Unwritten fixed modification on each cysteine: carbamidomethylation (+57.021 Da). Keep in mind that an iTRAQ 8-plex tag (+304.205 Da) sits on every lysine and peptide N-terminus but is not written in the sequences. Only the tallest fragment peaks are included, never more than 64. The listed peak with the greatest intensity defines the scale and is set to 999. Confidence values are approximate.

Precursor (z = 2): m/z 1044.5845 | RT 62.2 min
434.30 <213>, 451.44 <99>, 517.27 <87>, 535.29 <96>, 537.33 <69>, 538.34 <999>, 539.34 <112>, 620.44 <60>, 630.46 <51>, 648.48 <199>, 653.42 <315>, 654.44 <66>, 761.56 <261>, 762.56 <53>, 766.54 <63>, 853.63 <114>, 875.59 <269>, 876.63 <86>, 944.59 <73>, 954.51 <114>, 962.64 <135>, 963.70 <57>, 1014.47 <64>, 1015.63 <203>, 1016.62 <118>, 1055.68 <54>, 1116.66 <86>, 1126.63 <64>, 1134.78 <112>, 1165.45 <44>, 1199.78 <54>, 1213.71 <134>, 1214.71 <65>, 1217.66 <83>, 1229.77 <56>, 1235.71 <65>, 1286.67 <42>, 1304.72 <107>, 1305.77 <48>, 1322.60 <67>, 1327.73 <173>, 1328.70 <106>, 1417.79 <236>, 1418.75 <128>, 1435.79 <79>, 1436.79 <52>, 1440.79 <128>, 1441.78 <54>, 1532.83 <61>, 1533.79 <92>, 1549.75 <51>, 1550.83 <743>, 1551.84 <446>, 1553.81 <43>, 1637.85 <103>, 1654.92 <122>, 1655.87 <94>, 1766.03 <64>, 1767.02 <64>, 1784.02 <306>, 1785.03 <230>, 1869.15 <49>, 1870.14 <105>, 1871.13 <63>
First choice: ETLLNSATTSLN(+0.98)SK
Assignment confidence: confident, 99%
Chemical formula: C75[13C]14H154N22[15N]2O32
Share of listed intensity explained: 83%
Bond coverage: 13 of 13
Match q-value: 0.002
Measured neutral mass: 2087.154 Da
Residues whose order the peaks leave open: none
Peak identities: 451.44 is y1, 538.34 is y2, 653.42 is y3, 766.54 is y4, 853.63 is y5, 954.51 is y6, 1055.68 is y7, 1126.63 is y8, 1213.71 is y9, 1327.73 is y10, 1440.79 is y11, 1553.81 is y12, 1654.92 is y13, 434.30 is b1, 535.29 is b2, 648.48 is b3, 761.56 is b4, 875.59 is b5, 962.64 is b6, 1134.78 is b8, 1235.71 is b9, 1435.79 is b11, 1550.83 is b12, 1637.85 is b13, 517.27 is b2-H2O, 630.46 is b3-H2O, 944.59 is b6-H2O, 1015.63 is b7-H2O, 1116.66 is b8-H2O, 1217.66 is b9-H2O, 1304.72 is b10-H2O, 1417.79 is b11-H2O, 1532.83 is b12-H2O, 1533.79 is b12-NH3, 620.44 is a3, 539.34 is y2 iso1, 654.44 is y3 iso1, 762.56 is b4 iso1, 876.63 is b5 iso1, 963.70 is b6 iso1, 1214.71 is y9 iso1, 1328.70 is y10 iso1, 1418.75 is b11-H2O iso1, 1436.79 is b11 iso1, 1441.78 is y11 iso1, 1551.84 is b12 iso1, 1655.87 is y13 iso1

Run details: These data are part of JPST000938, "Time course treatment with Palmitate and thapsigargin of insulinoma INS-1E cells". Organism: Rattus rattus. Experimental condition: material: INS-1E insulinoma cells; strain: INS-1E. The peptides result from digestion with trypsin. The measurements used LTQ Orbitrap Velos as the mass spectrometer and CID for fragmentation. Low-resolution MS/MS; allow 0.5 m/z on fragment masses.